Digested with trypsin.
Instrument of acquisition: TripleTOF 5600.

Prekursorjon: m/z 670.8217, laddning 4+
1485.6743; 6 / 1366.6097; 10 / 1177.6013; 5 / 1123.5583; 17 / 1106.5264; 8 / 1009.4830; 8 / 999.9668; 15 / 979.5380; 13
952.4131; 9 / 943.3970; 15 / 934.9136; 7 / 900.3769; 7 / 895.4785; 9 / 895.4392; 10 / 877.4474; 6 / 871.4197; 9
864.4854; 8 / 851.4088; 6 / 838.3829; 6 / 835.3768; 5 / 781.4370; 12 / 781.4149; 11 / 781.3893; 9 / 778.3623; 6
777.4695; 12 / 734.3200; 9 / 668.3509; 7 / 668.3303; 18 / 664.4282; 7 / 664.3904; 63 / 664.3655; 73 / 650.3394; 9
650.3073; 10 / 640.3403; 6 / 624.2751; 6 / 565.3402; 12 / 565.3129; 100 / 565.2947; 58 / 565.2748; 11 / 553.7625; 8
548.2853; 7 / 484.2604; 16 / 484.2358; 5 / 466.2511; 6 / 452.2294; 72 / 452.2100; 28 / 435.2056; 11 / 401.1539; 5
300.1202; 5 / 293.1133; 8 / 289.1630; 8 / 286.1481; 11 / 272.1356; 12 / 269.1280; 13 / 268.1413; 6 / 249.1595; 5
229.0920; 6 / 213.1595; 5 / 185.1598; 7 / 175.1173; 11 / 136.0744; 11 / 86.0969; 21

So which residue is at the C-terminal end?
R (arginine).

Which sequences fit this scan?
1. ERPTPSLNNNC(cam)TTSEDSLVLYNR: firm

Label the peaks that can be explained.
y1 175.12
y2 289.16
y3 452.23
y4 565.31
y5 664.37
y6 777.47
y7 864.49
y8 979.54
b2 286.15
b4 484.26
b6 668.33
b7 781.41
b8 895.48
b10 1123.56
b13 1485.67
b17++ 952.41
y2-NH3 272.14
y3-NH3 435.21
y4-NH3 548.29
y10-H2O 1177.60
b2-H2O 268.14
b2-NH3 269.13
b8-H2O 877.45
b10-NH3 1106.53
b10-NH3++ 553.76
b12-H2O 1366.61
b16-NH3++ 900.38
b17-H2O++ 943.40
a6 640.34
internal LV 213.16
internal NN 229.09
Imm-L/I 86.10
Imm-Y 136.07

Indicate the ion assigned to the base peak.
For m/z 565.3129, the assignment is y4: the last 4 residues (LYNR), charge 1+.

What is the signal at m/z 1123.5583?
That's b10 at m/z 1123.5583, in other words the first 10 residues (ERPTPSLNNN), charge 1+.